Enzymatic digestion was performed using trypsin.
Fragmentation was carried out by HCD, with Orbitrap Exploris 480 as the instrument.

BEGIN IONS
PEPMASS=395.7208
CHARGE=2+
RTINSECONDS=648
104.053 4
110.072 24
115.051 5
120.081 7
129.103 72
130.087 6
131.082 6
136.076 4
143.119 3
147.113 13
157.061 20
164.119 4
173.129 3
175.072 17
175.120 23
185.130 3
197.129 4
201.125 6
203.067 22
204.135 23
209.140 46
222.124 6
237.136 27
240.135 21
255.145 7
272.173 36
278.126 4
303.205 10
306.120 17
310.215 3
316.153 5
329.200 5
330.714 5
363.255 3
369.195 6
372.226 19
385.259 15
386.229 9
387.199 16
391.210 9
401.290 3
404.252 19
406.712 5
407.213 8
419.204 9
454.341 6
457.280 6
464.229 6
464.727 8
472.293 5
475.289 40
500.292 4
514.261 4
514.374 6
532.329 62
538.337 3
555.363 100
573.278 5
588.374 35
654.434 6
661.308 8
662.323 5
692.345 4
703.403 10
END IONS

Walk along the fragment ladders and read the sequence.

The precursor at m/z 395.7208 with charge 2+ has a neutral mass of 789.427 Da.

The y ions, taken from the C-terminus, build up from water plus a proton (19.018):
y1 147.113: +128.095 = K
y2 204.135: +57.022 = G
y3 303.205: +99.070 = V
y4 404.252: +101.047 = T
y5 475.289: +71.037 = A
y6 588.374: +113.085 = L/I
y7 703.403: +115.029 = D
Taking the last y ion from MH+ leaves 87.03 = S

The b series is read from the N-terminus and starts from a proton (1.007):
b2 203.067: +202.060 = a gap that fits A + M, or C + V, or D + S (order open)
b3 316.153: +113.086 = L/I

The peptide assignment is SDLATVGK, for which the calculated mass is 789.423 Da. The masses do not tell L from I, so that choice is not read from the ladders.

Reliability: 0.99
Marked peaks:
147.11  y1
204.14  y2
303.21  y3
404.25  y4
475.29  y5
588.37  y6
703.40  y7
203.07  b2
316.15  b3
129.10  y1-H2O
130.09  y1-NH3
457.28  y5-H2O
175.07  a2